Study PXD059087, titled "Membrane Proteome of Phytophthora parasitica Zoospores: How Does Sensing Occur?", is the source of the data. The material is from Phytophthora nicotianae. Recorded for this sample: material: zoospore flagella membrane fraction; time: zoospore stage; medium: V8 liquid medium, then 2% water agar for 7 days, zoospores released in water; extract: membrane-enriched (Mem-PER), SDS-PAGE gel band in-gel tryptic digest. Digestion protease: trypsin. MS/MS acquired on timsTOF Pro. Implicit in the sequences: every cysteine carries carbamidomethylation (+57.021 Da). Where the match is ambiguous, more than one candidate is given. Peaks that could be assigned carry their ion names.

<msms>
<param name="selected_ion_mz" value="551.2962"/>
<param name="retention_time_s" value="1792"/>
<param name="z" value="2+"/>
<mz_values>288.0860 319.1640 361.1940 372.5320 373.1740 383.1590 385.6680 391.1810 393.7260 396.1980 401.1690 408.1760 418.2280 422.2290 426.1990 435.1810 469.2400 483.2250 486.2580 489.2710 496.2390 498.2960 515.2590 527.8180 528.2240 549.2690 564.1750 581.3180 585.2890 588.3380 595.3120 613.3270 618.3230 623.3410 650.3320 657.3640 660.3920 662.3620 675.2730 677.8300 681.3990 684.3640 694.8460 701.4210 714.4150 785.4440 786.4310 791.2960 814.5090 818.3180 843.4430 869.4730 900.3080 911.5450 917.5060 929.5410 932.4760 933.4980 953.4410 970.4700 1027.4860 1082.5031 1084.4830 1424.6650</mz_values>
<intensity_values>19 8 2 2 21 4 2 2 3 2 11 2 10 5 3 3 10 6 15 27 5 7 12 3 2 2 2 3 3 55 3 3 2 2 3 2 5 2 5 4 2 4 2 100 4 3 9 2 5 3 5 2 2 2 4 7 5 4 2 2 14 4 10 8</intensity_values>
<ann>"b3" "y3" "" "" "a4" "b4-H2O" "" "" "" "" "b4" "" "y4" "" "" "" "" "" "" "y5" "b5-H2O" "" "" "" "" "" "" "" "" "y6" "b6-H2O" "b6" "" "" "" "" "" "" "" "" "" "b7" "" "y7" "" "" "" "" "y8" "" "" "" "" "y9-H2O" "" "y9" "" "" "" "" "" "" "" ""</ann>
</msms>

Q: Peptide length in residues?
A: It contains 11 residues.

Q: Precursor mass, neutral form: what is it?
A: 1100.578 Da; that is (m/z − 1.00728) times 2.

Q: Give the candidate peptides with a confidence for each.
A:
1. N(deam)GDILVAVDGK	high, 98%

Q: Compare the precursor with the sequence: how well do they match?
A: Taking 551.2930 as the calculated m/z, the error equals +5.9 ppm.